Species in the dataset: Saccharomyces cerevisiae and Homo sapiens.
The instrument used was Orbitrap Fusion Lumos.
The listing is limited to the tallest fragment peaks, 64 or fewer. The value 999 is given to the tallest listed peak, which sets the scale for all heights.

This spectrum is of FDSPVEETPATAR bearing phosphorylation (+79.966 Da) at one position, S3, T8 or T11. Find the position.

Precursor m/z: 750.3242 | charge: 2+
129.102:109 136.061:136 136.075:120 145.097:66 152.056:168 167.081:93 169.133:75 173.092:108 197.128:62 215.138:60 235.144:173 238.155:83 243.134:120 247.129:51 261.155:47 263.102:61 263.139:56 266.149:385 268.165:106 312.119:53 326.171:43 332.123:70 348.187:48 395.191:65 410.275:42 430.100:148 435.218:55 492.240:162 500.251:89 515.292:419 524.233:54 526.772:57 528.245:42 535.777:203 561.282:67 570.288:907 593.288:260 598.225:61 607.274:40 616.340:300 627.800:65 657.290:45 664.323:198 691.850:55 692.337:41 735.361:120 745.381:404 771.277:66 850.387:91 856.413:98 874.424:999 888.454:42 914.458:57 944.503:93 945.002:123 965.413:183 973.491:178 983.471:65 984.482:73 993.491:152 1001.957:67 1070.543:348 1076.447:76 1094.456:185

S3 is the site: FDS[Phospho]PVEETPATAR. The signal assigned to y7 at 745.381, y8 at 874.424 and y10 at 1070.543 is compatible with S3 and not with T8. Compatible with y5 at 515.292, y7 at 745.381 and y8 at 874.424: S3. Not compatible: T11.

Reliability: 0.99
Fragment assignments: 874.42 y8 | 570.29 y11-H3PO4^2+ | 515.29 y5 | 745.38 y7 | 1070.54 y10 | 616.34 y6 | 535.78 y10^2+ | 973.49 y9 | 430.10 b3 | 173.09 int(AT) | 856.41 y8-H2O | 169.13 int(PV-CO) | 332.12 b3-H3PO4 | 145.10 int(AT-CO) | 627.80 y12-H3PO4^2+ | 197.13 int(PV) | 263.10 b2 | 526.77 y10-H2O^2+ | 657.29 b6-H3PO4 | 326.17 int(PVE) | 528.25 b5-H3PO4